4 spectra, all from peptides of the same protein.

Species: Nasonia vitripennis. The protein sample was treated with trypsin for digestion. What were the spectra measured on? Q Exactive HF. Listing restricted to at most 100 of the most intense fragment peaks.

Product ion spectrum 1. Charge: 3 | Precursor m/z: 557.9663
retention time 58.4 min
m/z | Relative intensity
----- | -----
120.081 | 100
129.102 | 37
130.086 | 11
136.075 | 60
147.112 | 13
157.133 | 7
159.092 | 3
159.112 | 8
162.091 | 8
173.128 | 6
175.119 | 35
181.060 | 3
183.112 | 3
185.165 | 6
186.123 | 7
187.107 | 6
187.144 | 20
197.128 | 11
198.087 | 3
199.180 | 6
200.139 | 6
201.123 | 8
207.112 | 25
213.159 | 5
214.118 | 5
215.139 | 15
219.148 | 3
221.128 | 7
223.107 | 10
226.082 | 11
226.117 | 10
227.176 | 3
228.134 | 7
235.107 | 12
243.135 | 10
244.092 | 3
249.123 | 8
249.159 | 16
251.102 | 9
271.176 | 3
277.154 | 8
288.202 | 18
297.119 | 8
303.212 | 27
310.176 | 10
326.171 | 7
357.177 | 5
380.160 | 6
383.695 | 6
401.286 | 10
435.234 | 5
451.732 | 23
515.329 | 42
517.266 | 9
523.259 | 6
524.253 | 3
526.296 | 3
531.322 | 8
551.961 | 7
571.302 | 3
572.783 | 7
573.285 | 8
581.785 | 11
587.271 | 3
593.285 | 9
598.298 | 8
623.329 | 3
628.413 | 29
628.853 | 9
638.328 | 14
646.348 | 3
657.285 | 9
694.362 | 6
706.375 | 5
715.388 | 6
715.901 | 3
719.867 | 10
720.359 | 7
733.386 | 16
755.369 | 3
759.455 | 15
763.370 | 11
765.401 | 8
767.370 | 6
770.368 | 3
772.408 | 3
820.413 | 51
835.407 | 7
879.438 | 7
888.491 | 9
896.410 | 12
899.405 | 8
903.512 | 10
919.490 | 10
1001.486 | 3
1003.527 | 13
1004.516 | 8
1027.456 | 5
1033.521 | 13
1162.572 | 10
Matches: {"QNALNKDEMLNIIR": "99%"}
Fragment ions:
515.329  y4
175.119  y1
628.413  y5
288.202  y2
759.455  y6
1003.527  y8
896.410  b8-NH3
226.082  b2-NH3
401.286  y3
888.491  y7
297.119  b3-NH3
551.961  parent-H2O+++
715.388  y12++
767.370  b7-NH3
383.695  b7-H2O++
523.259  b5-H2O
1027.456  b9-NH3
623.329  y10++
271.176  y2-NH3
524.253  b5-NH3
772.408  y13++
Probably co-isolated: FSYLENVSSDLDKR (3+, m/z 558.28): b2 235.107, y2 303.212, y4 531.322, y5 646.348, y6 733.386, y7 820.413, y9 1033.521, y10 1162.572

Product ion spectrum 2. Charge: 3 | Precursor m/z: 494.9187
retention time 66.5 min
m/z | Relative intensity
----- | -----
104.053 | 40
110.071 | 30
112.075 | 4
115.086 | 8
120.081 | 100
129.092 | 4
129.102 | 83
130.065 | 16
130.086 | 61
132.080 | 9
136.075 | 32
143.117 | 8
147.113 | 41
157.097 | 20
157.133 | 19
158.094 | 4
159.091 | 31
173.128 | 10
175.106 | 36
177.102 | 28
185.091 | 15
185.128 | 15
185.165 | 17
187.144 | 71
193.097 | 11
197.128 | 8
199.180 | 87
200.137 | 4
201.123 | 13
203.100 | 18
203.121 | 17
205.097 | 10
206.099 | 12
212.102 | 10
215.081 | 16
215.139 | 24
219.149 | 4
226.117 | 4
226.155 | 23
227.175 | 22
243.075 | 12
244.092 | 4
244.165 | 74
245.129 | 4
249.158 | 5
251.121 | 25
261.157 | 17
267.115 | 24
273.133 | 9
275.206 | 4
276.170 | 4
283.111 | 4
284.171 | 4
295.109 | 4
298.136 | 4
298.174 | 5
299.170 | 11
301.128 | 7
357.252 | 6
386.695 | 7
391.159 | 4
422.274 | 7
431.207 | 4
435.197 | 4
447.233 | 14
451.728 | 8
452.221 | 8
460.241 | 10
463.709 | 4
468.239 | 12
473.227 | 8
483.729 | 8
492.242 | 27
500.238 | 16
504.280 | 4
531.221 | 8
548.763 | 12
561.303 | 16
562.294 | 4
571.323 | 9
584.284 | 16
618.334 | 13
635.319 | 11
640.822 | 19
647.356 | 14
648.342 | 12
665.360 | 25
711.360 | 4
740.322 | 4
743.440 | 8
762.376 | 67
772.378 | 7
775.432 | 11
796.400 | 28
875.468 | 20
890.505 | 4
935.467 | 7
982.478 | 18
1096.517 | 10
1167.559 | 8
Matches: {"TTLANWMNEFKK": "99%"}
Fragment ions:
120.081  immonium F
129.102  y1-H2O
130.086  y1-NH3
147.113  y1
104.053  immonium M
175.106  a2
159.091  immonium W
796.400  y6
665.360  y5
640.822  y10++
982.478  y7
203.100  b2
584.284  y9++
185.091  b2-H2O
647.356  y5-H2O
648.342  y5-NH3
548.763  y8++
299.170  internal-LAN
1096.517  y8
1167.559  y9
422.274  y3
298.174  b3-H2O
391.159  internal-NEF
275.206  y2

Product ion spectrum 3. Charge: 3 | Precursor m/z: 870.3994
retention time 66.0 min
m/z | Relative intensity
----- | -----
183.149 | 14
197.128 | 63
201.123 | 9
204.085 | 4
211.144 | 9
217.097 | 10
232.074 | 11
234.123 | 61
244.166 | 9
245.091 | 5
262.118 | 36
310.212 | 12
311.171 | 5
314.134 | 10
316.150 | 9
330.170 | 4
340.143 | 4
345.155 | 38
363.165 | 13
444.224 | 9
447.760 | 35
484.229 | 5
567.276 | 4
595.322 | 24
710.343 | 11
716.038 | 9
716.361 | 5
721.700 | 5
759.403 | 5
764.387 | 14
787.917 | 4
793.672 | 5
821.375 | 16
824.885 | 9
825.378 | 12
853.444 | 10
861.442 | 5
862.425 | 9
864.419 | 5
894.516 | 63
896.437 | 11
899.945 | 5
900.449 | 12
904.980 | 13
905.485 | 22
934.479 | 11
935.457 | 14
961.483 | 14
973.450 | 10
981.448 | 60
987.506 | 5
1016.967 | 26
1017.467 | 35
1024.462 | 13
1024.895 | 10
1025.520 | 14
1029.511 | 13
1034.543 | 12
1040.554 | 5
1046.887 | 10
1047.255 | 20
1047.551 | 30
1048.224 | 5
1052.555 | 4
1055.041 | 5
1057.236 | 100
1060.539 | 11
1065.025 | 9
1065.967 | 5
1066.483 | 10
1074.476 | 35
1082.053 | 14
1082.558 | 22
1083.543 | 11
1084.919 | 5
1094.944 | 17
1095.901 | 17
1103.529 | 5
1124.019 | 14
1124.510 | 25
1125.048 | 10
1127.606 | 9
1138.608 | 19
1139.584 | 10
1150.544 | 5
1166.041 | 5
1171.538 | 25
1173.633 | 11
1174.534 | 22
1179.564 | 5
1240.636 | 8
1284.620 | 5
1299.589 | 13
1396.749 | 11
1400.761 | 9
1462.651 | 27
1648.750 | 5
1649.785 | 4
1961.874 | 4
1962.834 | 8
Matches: {"NFTVDAPTDSVYQFEGQDYREK": "99%"}
Fragment ions:
234.123  a2
981.448  y16++
345.155  b3-H2O
262.118  b2
1074.476  y18++
1017.467  y17++ iso1
1462.651  y11
1016.967  y17++
1171.538  y9
595.322  y4
1174.534  y20++
821.375  y6-NH3
1124.019  y19++
1024.462  y8
363.165  b3
1299.589  y10
710.343  y5
314.134  internal-PTD
444.224  b4-H2O
824.885  y13++
316.150  internal-TVD
245.091  b2-NH3
1166.041  y20-NH3++
1065.967  y18-NH3++
1648.750  y13
1961.874  y16

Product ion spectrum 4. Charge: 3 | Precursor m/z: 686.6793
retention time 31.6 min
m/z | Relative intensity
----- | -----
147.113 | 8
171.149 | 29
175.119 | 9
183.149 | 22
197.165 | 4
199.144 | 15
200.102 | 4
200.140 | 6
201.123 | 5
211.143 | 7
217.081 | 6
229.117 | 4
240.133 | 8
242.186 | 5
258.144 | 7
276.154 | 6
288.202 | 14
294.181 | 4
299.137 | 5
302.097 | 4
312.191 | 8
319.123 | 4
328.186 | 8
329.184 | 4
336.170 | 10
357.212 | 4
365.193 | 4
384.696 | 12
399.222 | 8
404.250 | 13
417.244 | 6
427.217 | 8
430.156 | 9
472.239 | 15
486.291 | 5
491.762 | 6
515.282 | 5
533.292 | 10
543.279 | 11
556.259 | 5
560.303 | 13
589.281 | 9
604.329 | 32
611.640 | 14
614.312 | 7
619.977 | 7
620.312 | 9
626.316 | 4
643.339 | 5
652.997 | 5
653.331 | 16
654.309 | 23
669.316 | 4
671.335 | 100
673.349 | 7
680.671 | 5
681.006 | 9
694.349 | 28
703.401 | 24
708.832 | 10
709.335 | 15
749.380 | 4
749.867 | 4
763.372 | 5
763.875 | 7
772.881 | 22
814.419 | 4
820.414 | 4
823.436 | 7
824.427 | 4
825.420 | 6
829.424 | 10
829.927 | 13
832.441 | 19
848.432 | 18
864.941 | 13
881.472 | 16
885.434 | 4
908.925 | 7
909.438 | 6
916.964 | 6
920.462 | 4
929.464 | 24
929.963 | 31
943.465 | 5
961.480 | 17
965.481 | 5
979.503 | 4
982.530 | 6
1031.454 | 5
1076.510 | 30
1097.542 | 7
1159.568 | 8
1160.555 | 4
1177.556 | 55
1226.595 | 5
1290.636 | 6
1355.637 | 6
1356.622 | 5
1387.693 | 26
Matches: {"KIDDAQPLTDEEVAEKEK": "99%"}
Fragment ions:
671.335  b6
1177.556  y10
604.329  y5
1076.510  y9
694.349  y12++
1387.693  y12
703.401  y6
654.309  b6-NH3
183.149  internal-PL-CO
832.441  y7
961.480  y8
653.331  b6-H2O
881.472  b8
472.239  b4
404.250  y3
384.696  b7++
543.279  b5
533.292  y4
336.170  b6++
681.006  parent-NH3+++
430.156  internal-DDAQ
589.281  y10++
312.191  internal-PLT
147.113  y1
427.217  internal-PLTD
1097.542  b10
258.144  y2-H2O
908.925  y16++
763.875  b14++ iso1
211.143  internal-PL
1290.636  y11
1355.637  b12
276.154  y2
491.762  b9++
217.081  internal-TD
680.671  parent-H2O+++
201.123  internal-ID-CO
242.186  b2
943.465  y8-H2O
643.339  a6
763.372  b14++
1226.595  b11
556.259  internal-PLTDE
515.282  y4-H2O
229.117  internal-ID
357.212  b3
749.867  y13-NH3++
302.097  internal-DDA
200.102  internal-AQ
749.380  y13-H2O++
294.181  internal-PLT-H2O
329.184  internal-AEK
669.316  b12-H2O++

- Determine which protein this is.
  Chromatin-remodeling complex ATPase chain Iswi (A0A7M7T655).

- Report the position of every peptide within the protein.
  TTLANWMNEFKK (205-216), QNALNKDEMLNIIR (608-621), NFTVDAPTDSVYQFEGQDYREK (668-689), KIDDAQPLTDEEVAEKEK (788-805).

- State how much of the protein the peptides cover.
  6% of the sequence (66 out of 1023 residues).